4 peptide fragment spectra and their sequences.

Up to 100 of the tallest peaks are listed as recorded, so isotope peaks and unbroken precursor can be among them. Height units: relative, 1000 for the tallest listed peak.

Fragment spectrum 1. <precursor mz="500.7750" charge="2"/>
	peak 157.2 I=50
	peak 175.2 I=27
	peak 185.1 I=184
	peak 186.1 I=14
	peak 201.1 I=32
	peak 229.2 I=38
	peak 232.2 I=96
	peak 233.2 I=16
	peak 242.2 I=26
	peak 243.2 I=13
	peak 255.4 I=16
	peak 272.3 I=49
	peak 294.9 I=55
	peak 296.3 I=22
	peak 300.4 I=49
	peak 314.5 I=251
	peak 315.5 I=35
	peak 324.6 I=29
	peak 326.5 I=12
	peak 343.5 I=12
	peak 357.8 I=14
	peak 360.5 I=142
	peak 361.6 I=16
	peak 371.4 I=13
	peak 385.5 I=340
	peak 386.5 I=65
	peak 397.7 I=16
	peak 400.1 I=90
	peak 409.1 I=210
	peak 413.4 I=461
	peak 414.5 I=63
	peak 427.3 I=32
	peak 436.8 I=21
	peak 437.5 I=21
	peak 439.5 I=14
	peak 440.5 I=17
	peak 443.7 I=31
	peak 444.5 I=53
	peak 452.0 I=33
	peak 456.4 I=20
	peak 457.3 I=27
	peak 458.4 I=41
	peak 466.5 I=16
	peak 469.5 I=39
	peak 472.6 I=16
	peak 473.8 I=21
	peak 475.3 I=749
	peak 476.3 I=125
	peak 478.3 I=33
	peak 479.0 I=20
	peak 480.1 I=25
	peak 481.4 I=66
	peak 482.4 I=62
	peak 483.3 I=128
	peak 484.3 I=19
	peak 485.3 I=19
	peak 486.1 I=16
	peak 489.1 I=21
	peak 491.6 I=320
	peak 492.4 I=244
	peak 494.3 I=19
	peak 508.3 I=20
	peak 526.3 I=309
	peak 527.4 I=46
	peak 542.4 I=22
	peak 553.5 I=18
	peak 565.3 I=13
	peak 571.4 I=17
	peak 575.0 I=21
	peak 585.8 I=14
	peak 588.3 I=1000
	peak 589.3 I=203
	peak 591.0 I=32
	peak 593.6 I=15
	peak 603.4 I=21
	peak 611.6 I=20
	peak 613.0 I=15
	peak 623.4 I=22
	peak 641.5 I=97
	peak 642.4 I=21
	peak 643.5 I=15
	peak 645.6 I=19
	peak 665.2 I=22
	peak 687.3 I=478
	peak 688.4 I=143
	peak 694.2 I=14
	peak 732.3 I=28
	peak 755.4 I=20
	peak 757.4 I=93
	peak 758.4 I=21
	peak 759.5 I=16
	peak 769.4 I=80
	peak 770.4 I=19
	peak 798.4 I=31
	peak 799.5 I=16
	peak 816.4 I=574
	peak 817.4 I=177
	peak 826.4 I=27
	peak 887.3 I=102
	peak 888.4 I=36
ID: IAEVLDQGR
Certainty: secure, 99%
Peak assignments: 175.2 is y1; 185.1 is b2; 232.2 is y2; 409.1 is y7^2; 413.4 is b4; 414.5 is b4+i; 457.3 is y4-18; 475.3 is y4; 476.3 is y4+i; 491.6 is p-18^2; 508.3 is b5-18; 526.3 is b5; 527.4 is b5+i; 588.3 is y5; 589.3 is y5+i; 623.4 is b6-18; 641.5 is b6; 642.4 is b6+i; 687.3 is y6; 688.4 is y6+i; 769.4 is b7; 770.4 is b7+i; 816.4 is y7; 817.4 is y7+i; 826.4 is b8; 887.3 is y8; 888.4 is y8+i

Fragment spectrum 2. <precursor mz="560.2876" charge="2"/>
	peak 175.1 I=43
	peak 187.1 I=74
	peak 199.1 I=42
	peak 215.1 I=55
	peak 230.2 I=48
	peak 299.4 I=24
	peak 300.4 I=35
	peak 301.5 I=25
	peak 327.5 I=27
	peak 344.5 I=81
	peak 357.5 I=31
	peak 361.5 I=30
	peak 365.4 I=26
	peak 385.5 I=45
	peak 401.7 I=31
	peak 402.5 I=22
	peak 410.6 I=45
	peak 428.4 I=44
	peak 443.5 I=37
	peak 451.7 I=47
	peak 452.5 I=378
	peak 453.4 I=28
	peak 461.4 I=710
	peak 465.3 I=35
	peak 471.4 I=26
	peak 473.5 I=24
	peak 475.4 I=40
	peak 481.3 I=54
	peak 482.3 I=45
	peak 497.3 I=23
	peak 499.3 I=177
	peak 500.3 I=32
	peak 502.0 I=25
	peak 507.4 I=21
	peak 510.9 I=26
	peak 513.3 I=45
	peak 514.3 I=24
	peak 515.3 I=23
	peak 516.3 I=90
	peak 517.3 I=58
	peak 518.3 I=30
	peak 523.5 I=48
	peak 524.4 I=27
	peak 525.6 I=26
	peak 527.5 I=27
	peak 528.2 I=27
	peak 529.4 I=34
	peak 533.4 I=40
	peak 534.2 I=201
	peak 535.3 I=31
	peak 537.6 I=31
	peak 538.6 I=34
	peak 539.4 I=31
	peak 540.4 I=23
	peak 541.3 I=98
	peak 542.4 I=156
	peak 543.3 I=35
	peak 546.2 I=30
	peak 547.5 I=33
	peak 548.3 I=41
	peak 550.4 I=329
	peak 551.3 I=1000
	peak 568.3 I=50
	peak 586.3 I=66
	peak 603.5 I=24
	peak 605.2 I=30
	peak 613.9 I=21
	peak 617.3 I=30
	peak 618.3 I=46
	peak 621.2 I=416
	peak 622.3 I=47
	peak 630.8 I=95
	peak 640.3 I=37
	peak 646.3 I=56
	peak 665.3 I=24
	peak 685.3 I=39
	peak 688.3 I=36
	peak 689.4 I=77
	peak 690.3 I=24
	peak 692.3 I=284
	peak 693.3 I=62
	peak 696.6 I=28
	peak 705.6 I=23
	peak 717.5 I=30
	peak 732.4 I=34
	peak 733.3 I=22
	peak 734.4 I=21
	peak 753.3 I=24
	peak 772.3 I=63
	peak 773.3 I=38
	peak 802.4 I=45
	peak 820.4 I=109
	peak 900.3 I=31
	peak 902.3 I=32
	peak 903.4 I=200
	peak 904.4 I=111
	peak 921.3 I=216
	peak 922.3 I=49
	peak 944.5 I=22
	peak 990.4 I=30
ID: VVTQASPIC[+45.9877]R
Certainty: secure, 99%
Peak assignments: 175.1 is y1; 199.1 is b2; 461.4 is y8^2; 481.3 is b5-18; 499.3 is b5; 500.3 is b5+i; 516.3 is y4-18; 534.2 is y4; 535.3 is y4+i; 551.3 is p-18^2; 568.3 is b6-18; 586.3 is b6; 621.2 is y5; 622.3 is y5+i; 665.3 is b7-18; 692.3 is y6; 693.3 is y6+i; 820.4 is y7; 903.4 is y8-18; 921.3 is y8; 922.3 is y8+i

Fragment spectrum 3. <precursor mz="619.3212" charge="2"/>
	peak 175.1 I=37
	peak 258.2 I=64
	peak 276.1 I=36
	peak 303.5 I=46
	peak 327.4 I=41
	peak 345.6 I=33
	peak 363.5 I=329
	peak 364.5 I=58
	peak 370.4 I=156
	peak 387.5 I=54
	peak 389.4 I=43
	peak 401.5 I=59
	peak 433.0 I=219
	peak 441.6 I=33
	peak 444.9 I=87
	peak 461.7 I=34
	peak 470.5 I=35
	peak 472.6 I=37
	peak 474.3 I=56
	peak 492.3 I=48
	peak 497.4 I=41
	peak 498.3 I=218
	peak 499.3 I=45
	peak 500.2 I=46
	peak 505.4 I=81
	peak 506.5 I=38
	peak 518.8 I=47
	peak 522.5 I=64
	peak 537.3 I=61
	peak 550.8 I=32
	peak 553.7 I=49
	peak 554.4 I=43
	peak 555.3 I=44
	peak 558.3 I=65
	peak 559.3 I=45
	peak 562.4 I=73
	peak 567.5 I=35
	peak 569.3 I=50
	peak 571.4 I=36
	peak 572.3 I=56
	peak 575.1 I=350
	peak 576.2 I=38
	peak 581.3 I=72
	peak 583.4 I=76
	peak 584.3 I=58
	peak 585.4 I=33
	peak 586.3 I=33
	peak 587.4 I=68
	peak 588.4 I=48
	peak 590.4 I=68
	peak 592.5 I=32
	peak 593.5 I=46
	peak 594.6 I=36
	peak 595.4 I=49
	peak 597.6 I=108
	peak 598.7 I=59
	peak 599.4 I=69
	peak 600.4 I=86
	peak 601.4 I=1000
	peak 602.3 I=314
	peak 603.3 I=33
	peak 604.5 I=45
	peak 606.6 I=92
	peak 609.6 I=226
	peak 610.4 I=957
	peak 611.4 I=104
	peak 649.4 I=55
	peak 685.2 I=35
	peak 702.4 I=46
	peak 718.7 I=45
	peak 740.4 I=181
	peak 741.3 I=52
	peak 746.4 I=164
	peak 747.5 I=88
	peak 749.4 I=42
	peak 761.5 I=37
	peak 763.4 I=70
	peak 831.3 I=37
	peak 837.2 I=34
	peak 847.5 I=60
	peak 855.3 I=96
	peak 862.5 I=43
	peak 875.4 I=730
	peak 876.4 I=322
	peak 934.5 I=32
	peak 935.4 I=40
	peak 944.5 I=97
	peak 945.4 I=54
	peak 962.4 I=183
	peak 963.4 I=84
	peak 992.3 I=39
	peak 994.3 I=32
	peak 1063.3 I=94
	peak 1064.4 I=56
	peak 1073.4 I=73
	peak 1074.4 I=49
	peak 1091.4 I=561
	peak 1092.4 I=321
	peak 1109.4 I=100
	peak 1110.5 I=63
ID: LLRDTFESEK
Certainty: probable, 90%
Peak assignments: 276.1 is y2; 363.5 is y3; 364.5 is y3+i; 492.3 is y4; 498.3 is b4; 499.3 is b4+i; 581.3 is b5-18; 599.4 is b5; 610.4 is p-18^2; 740.4 is y6; 741.3 is y6+i; 746.4 is b6; 747.5 is b6+i; 855.3 is y7; 875.4 is b7; 876.4 is b7+i; 944.5 is b8-18; 962.4 is b8; 963.4 is b8+i; 1073.4 is b9-18; 1091.4 is b9; 1092.4 is b9+i

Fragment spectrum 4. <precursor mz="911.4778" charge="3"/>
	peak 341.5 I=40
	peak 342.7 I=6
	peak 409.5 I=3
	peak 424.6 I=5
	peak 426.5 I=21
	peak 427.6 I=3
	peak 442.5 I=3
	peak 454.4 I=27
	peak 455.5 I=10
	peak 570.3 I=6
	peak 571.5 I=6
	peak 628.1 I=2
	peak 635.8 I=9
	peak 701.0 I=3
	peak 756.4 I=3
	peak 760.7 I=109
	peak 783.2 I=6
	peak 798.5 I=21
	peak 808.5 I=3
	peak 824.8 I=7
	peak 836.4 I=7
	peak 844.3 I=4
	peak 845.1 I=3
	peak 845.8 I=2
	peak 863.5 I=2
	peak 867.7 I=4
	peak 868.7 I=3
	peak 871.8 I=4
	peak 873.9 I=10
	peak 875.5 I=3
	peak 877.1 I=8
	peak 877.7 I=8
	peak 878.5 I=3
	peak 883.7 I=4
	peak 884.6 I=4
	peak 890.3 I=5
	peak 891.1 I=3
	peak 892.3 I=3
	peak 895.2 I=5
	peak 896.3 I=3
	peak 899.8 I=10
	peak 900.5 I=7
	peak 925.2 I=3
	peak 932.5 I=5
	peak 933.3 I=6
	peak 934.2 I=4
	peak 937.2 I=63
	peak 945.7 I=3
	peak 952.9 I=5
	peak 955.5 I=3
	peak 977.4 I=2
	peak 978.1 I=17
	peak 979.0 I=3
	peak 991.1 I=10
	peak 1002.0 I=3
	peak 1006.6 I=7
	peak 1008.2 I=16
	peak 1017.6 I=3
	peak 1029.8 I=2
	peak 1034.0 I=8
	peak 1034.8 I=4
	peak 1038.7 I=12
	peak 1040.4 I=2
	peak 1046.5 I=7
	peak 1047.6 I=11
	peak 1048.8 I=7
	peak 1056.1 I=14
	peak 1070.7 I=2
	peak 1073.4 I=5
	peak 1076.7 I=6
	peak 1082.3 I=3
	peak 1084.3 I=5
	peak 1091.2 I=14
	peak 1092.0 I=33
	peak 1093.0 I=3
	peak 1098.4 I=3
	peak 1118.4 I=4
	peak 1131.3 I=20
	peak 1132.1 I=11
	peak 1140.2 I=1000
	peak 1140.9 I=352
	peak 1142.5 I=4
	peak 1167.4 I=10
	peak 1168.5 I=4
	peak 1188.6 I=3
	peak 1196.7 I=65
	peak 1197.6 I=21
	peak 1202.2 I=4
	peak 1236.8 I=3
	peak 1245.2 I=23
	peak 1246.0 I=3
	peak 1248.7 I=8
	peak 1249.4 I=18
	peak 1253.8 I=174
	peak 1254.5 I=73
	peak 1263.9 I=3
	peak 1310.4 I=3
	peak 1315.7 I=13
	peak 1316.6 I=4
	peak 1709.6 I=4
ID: LINLPSNDWDIFYWATNVKPTPK
Certainty: probable, 90%
Peak assignments: 341.5 is b3; 426.5 is a4; 454.4 is b4; 455.5 is b4+i; 760.7 is y19^3; 798.5 is y20^3; 1140.2 is y19^2; 1196.7 is y20^2; 1253.8 is y21^2

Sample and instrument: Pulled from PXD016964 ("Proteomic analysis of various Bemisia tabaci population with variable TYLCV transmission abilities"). Origin (species): Bemisia tabaci. Whole-body proteomes of nine laboratory-reared whitefly populations from two cryptic species (MEAM1 and MED) differing in their ability to transmit Tomato yellow leaf curl virus were compared. The aim was to find insect and bacterial symbiont proteins associated with efficient virus transmission, with three biological and three technical replicates per population. The protease used was trypsin. Acquisition was done on LTQ Orbitrap Velos. The fragment scans are low resolution (about ±0.5 m/z).